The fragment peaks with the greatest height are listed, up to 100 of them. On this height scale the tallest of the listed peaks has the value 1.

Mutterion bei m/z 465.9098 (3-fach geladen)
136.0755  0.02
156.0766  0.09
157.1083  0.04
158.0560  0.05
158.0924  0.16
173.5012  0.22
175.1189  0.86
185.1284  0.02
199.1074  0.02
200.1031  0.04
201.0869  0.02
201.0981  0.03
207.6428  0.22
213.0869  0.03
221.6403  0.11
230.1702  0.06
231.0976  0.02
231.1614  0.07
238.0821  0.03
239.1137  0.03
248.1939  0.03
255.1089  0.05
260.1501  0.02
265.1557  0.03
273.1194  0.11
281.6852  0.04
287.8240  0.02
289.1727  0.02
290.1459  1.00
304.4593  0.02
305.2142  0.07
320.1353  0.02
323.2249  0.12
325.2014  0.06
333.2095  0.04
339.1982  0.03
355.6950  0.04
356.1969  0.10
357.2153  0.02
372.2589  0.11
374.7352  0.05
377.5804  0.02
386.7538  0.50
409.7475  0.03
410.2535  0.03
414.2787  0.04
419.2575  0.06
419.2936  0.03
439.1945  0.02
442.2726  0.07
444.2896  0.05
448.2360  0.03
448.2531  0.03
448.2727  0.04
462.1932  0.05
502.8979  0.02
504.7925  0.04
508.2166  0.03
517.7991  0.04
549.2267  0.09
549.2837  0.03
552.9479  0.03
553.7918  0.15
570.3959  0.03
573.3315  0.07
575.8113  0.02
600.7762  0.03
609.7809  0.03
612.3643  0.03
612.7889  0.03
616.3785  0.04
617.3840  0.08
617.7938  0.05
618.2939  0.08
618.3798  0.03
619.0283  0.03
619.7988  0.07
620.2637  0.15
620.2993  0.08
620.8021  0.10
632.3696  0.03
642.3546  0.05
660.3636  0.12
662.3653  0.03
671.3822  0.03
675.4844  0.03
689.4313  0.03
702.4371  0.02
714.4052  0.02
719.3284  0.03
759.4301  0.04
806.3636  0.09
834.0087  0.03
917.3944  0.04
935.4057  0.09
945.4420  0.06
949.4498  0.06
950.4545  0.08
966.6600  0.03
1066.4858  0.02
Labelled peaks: 157.1083 y1-H2O | 158.0924 y1-NH3 | 175.1189 y1 | 231.1614 b1(2+) | 273.1194 y2-NH3 | 290.1459 y2 | 305.2142 tag ion | 339.1982 b3(2+) | 462.1932 y4 | 549.2267 y5 | 553.7918 b8(2+) | 573.3315 b2-NH3 | 620.2637 y6 | 660.3636 b3-NH3 | 719.3284 y7 | 759.4301 b4-NH3 | 806.3636 y8 | 917.3944 y9-H2O | 935.4057 y9
Suggested sequence: [TMTpro]-RESVASGDDR
Probability: 0.99
Modifications: a TMTpro tag on the N-terminus | Chemical formula: C49[13C]7H95N17[15N]2O22 | Mass error: +0.1 ppm | Explained intensity: 44% | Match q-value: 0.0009 | Protein match: Microtubule-associated protein 1B (Map1b, P15205) | Species: Rattus norvegicus | Measured neutral mass: 1394.708 Da | Order not fixed by the main ion series: G7-D8

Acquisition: Species of origin: Rattus norvegicus. Experimental condition: material: whole brain. Protease used: trypsin. MS instrument: Orbitrap Fusion | fragmentation: HCD.